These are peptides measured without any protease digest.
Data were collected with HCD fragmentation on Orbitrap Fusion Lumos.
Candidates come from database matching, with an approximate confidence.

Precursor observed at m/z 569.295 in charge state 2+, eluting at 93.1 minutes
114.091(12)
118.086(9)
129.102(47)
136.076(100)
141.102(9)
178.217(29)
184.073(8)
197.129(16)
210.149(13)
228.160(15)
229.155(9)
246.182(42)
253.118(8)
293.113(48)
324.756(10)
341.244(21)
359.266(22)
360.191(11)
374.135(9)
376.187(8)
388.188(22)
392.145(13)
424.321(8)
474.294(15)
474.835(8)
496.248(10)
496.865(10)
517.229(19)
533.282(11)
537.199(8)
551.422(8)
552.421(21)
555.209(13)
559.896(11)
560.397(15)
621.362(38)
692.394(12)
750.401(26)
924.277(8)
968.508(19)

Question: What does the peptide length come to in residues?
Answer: Its length is 9 residues.

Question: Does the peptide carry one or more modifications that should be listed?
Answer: Yes, the peptide is modified: cyclisation to pyroglutamate on the N-terminus.

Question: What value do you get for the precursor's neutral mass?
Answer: 1136.575 Da; that is (m/z − 1.00728) times 2.

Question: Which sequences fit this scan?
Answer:
1. (pyro)-QLYEFDIKV - confident

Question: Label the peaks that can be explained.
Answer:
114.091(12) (unassigned)
118.086(9) (y1)
129.102(47) (unassigned)
136.076(100) (Imm-Y)
141.102(9) (unassigned)
178.217(29) (unassigned)
184.073(8) (unassigned)
197.129(16) (a2)
210.149(13) (unassigned)
228.160(15) (unassigned)
229.155(9) (y2-NH3)
246.182(42) (y2)
253.118(8) (unassigned)
293.113(48) (internal-YE)
324.756(10) (unassigned)
341.244(21) (unassigned)
359.266(22) (y3)
360.191(11) (a3)
374.135(9) (internal-EFD-H2O)
376.187(8) (internal-FDI)
388.188(22) (b3)
392.145(13) (internal-EFD)
424.321(8) (unassigned)
474.294(15) (y4)
474.835(8) (unassigned)
496.248(10) (unassigned)
496.865(10) (unassigned)
517.229(19) (b4)
533.282(11) (unassigned)
537.199(8) (unassigned)
551.422(8) (unassigned)
552.421(21) (unassigned)
555.209(13) (internal-YEFD)
559.896(11) (unassigned)
560.397(15) (unassigned)
621.362(38) (y5)
692.394(12) (unassigned)
750.401(26) (y6)
924.277(8) (unassigned)
968.508(19) (unassigned)

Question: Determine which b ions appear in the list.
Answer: b3 and b4.

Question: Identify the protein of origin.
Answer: N-acetylglucosamine-6-sulfatase (GNS, P15586), residues 342 to 350.